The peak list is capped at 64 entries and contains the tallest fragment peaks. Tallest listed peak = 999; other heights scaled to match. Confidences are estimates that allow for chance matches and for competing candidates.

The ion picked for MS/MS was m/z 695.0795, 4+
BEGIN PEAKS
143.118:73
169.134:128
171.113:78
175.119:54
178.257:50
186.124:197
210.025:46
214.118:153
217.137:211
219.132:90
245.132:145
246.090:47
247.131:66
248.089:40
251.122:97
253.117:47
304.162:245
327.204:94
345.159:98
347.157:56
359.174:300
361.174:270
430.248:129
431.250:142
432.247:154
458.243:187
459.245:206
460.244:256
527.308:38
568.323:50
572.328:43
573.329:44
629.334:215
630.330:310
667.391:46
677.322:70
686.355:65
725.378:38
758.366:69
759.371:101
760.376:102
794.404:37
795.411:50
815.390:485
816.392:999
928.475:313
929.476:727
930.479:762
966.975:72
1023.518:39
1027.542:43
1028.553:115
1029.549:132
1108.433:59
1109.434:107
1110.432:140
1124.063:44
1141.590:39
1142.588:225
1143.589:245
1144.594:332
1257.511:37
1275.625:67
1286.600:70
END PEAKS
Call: VASSDASNIEASIKEEDNSYVINGHK
Probability: 90%
Modified residues: none
Molecular formula: C116H185N33O46
Calculated mass: 2776.3151 Da
Matched intensity: 17%
Cleavages seen: 8 of 25
Protein match: Acyl-Coenzyme A dehydrogenase family, member 12 (Acad12, D3Z7X0)
Precursor neutral mass: 2776.289 Da
What each peak is:
mz,ion
568.323,y5
667.391,y6
459.245,y8++
966.975,y17++
1023.518,y18++
1124.063,y20++
171.113,b2
816.392,b16++
758.366,y13-NH3++
143.118,a2

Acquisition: Species sampled: Mus musculus. Sample details: material: kidney; time: adult; extract: 80S ribosome (monosome) proteins. The peptides come from proteins digested with trypsin. Acquired on Orbitrap Fusion Lumos with HCD.